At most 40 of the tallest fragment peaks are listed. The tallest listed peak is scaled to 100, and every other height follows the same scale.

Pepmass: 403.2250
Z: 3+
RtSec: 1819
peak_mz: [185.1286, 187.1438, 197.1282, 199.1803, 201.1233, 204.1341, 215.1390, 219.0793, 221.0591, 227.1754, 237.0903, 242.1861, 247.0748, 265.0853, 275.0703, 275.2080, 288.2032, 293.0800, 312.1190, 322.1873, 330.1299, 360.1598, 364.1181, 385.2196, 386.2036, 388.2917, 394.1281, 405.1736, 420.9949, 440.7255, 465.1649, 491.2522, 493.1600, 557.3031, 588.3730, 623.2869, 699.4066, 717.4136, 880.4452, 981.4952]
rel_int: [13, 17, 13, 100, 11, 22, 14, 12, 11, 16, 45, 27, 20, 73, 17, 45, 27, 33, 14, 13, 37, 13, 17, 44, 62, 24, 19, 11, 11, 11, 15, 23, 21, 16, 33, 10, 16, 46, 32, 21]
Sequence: LLTM(+31.99)EAELKK (confidence 90%)
Modifications: dioxidation on M4
Theoretical neutral mass: 1206.6530 Da
Precursor mass error: +0.2 ppm
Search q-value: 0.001
Neutral mass: 1206.653 Da
Matched peaks: {"275.21": "y2", "388.29": "y3", "588.37": "y5", "717.41": "y6", "880.45": "y7", "440.73": "y7 2+", "981.50": "y8", "227.18": "b2", "491.25": "b4", "699.41": "y6-H2O", "199.18": "a2", "312.12": "int EAE-H2O", "330.13": "int EAE", "364.12": "int M(+31.99)EA", "394.13": "int TM(+31.99)E", "465.16": "int TM(+31.99)EA", "493.16": "int M(+31.99)EAE"}

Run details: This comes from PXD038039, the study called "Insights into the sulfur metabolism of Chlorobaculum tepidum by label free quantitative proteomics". Origin (species): Chlorobaculum tepidum TLS. Conditions of this sample: material: extracellular sulfur globules; time: 40 hours post incubation. Proteins were digested with trypsin. Ion dissociation was performed by HCD.